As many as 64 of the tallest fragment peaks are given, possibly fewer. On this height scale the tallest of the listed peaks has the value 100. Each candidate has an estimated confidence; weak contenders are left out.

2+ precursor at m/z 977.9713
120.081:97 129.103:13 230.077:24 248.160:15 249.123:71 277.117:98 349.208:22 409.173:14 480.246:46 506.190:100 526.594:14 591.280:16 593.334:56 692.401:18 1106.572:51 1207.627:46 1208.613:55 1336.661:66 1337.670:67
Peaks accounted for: {"120.081": "imm F", "129.103": "y1-H2O+", "230.077": "internal ND", "248.160": "y2+", "249.123": "a2+", "277.117": "b2+", "349.208": "y3+", "480.246": "y4+", "506.190": "b4+", "593.334": "y5+", "692.401": "y6+", "1106.572": "y10+", "1207.627": "y11+", "1336.661": "y12+", "1337.670": "y12+ M+1"}
Peptide call: FENDIETGEEVVLMTTK
ID confidence: confident
Mods: none | Matched intensity: 89% | Backbone bonds with an ion: 10 of 16 | Protein match: PUA domain-containing protein (SHCRBa_044_M03_R_30, A0A059Q2R9) | Neutral mass: 1953.928 Da | Residues whose order the peaks leave open: F1-E2, N3-D4, G8-V11, T16-K17

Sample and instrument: Digestion of the proteins employed trypsin. Acquisition was done on Q Exactive.